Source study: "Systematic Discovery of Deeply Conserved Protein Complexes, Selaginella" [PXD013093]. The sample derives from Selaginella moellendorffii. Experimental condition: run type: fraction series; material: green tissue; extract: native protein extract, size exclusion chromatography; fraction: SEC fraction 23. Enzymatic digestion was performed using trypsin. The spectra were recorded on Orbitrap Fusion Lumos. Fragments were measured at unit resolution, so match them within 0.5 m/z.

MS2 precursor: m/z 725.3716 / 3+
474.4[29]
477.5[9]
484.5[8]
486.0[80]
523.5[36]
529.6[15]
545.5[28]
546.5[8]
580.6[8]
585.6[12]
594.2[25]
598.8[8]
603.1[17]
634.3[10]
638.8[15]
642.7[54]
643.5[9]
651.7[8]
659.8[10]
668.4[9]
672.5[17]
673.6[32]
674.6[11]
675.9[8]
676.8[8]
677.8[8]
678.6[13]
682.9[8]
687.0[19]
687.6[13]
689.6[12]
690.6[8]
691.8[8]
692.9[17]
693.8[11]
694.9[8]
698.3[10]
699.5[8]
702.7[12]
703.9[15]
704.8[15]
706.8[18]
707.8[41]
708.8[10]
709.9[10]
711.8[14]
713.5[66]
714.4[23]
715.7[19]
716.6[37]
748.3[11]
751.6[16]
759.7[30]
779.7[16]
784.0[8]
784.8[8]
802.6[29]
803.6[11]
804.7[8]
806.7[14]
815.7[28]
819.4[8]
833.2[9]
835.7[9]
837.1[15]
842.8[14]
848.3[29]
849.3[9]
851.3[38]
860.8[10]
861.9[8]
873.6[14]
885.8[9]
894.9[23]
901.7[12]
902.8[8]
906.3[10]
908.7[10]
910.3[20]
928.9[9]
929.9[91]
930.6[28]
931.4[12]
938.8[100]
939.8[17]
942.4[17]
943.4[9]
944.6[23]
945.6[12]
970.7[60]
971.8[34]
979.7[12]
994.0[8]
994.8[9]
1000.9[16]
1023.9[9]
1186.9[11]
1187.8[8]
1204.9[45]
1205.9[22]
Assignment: AGGIGFIHYNSSPAEQASLVR
Certainty: 99%
Mass error: +0.6 ppm; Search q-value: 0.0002; Protein: IMP dehydrogenase/GMP reductase domain-containing protein (SELMODRAFT_165452, D8QUP9); Species: Selaginella moellendorffii; Precursor neutral mass: 2173.093 Da
Ions assigned: [(474.4, "y4"), (545.5, "y5"), (673.6, "y6"), (802.6, "y7"), (873.6, "y8"), (970.7, "y9"), (486.0, "y9^2+"), (529.6, "y10^2+"), (711.8, "y13^2+"), (910.3, "y16^2+"), (938.8, "y17^2+"), (1023.9, "y19^2+"), (1204.9, "b12"), (603.1, "b12^2+"), (651.7, "b13^2+"), (687.0, "b14^2+"), (751.6, "b15^2+"), (815.7, "b16^2+"), (851.3, "b17^2+"), (1000.9, "b20^2+"), (642.7, "b13-H2O^2+"), (546.5, "y5 iso1"), (674.6, "y6 iso1"), (803.6, "y7 iso1"), (971.8, "y9 iso1"), (1205.9, "b12 iso1")]